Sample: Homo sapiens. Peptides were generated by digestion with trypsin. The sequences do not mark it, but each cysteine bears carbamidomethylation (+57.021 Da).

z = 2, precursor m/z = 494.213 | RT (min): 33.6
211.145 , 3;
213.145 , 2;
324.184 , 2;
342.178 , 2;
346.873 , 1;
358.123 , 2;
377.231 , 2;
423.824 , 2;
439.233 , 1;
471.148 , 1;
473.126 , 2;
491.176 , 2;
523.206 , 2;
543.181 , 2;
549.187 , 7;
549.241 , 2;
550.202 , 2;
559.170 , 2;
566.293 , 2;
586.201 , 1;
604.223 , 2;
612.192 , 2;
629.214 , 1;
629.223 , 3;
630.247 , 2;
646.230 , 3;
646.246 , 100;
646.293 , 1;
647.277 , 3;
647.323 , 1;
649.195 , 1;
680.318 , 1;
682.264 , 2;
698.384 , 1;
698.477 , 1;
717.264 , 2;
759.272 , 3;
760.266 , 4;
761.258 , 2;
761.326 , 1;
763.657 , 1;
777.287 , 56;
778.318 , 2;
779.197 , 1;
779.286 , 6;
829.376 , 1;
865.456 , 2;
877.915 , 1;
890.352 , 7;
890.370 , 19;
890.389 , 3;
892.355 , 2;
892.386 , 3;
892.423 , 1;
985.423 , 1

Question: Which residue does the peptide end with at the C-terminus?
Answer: Arginine, written R.

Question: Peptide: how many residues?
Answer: Its length is 7 residues.

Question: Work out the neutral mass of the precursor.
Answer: With 1.00728 as the proton mass, (m/z − 1.00728) × 2 = 986.411 Da.

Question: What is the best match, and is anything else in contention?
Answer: PLMPY(+79.97)MR
Match probability: 99%
Other candidates: n/a

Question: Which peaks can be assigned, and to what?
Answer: 211.145 (b2); 342.178 (b3); 439.233 (b4); 549.187 (y3); 629.214 (y4-17); 646.246 (y4); 682.264 (b5); 760.266 (y5-17); 777.287 (y5); 890.370 (y6)